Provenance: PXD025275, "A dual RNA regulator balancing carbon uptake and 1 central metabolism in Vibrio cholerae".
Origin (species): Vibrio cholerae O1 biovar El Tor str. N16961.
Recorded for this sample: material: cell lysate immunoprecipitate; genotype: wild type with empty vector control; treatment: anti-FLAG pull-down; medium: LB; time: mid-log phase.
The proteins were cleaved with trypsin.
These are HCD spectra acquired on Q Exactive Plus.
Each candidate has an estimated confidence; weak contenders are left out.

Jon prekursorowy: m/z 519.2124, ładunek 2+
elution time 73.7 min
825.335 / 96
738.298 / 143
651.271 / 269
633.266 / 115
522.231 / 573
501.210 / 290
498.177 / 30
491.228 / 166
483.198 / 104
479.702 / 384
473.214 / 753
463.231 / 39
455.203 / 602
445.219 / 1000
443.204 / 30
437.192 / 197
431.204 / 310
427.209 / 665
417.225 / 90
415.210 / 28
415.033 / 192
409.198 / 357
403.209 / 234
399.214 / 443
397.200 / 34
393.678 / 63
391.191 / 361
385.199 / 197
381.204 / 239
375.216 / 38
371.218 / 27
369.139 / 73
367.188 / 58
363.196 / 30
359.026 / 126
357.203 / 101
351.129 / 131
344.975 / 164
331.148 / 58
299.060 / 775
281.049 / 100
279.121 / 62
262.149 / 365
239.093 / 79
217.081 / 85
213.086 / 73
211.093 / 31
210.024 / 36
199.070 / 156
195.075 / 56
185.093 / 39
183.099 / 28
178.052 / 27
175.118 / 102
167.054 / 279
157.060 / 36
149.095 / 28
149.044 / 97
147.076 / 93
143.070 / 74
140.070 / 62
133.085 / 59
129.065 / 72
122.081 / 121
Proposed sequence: [Gln->pyro-Glu]-QTSSEMESR (prob. 99%)
Modified residues: cyclisation to pyroglutamate on the N-terminus | Formula: C39H64N12O19S | Monoisotopic mass: 1036.4131 Da | Precursor error: -2.8 ppm | Intensity explained: 20% | Backbone bonds with an ion: 7 of 8 | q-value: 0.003 | From protein: Uncharacterized protein (D6U24_18630, A0A0H6UH51) | Location: 45-53 | Observed mass: 1036.410 Da
Ion assignments:
y1: 175.118
a2: 185.093
b2-H2O: 195.075
b2: 213.086
y2: 262.149
b4-H2O: 369.139
y3: 391.191
b5-H2O: 498.177
y4: 522.231
y5-H2O: 633.266
y5: 651.271
y6: 738.298
y7: 825.335